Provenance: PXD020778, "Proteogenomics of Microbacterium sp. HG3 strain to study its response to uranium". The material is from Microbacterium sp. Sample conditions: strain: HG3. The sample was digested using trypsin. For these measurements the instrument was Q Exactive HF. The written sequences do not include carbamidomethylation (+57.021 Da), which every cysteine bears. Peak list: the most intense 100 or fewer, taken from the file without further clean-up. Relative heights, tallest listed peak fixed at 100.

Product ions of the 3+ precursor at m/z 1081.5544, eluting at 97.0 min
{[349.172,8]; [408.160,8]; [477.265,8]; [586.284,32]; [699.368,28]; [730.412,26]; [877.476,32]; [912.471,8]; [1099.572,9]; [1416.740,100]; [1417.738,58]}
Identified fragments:
349.172	y3 +SDK
477.265	y4 +K
730.412	y7 +GPV
877.476	y8 +F
1416.740	y13
586.284	b6
699.368	b7 +L
912.471	b9 +NV
1417.738	y13 M+1
Sequence: GGDDKILNVADVSGDLGSLPDVEVFGPVKSDK
Certainty: probable
Molecular formula: C141H228N36O51; Theoretical neutral mass: 3241.6354 Da; Matched intensity: 95%; Bond coverage: 8 of 31; Precursor neutral mass: 3241.641 Da; Residues the ladder does not order: G1-I6, N8-V9, A10-L19, P20-V24, G26-V28, S30-K32